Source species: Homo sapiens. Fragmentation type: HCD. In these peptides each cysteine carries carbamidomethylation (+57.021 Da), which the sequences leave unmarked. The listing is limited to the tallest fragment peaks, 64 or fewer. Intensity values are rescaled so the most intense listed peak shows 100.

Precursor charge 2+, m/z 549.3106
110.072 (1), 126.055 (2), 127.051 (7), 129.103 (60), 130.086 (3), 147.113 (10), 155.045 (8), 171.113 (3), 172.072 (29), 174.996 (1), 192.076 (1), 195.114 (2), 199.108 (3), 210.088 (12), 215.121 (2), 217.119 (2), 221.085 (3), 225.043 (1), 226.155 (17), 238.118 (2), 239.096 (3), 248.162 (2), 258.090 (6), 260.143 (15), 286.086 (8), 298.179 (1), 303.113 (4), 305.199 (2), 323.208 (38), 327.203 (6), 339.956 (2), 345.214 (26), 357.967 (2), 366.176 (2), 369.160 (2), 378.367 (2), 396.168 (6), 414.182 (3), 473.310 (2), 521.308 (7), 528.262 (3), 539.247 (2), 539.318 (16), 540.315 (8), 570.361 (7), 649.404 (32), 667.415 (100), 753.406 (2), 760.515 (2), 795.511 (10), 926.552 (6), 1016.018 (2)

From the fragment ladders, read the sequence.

Precursor m/z = 549.3106, charge = 2+, neutral mass = 1096.607 Da.

Reading the y ions from the C-terminus, with water plus a proton (19.018) as the start:
y1 147.113: +128.095 = K
y2 248.162: +101.049 = T
y3 345.214: +97.052 = P
y4 473.310: +128.096 = K
y5 570.361: +97.051 = P
y6 667.415: +97.054 = P
y7 795.511: +128.096 = K
y8 926.552: +131.041 = M
Beyond the last y ion, up to the whole peptide (MH+): 171.06 = perhaps G + N (order unknown)

b ladder, read from the N-terminal end, beginning with a proton (1.007):
b ion 172.072: +171.065 = perhaps G + N (order unknown)
b ion 303.113: +131.041 = M
b ion 528.262: +225.149 = perhaps K + P (order unknown)
b ion 753.406: +225.144 = perhaps K + P (order unknown)
Last b ion to MH+ minus water: 326.20 = a gap, not read here

Partial sequence: <171.065>MKPPKPTK.

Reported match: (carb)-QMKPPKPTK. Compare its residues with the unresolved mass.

171.065 = (carb)-Q (calculated 171.064)
Peptide mass: 1096.606 Da (calculated).

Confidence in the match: firm, 99%
Peaks accounted for: 129.103: y1-H2O | 130.086: y1-NH3 | 147.113: y1 | 171.113: internal-PT-CO | 172.072: b1 | 195.114: internal-PP | 199.108: internal-PT | 226.155: internal-KP | 248.162: y2 | 260.143: internal-MK | 286.086: b2-NH3 | 303.113: b2 | 323.208: internal-KPP | 327.203: y3-H2O | 345.214: y3 | 414.182: b3-NH3 | 473.310: y4 | 521.308: internal-PPKPT | 528.262: b4 | 570.361: y5 | 649.404: y6-H2O | 667.415: y6 | 753.406: b6 | 795.511: y7 | 926.552: y8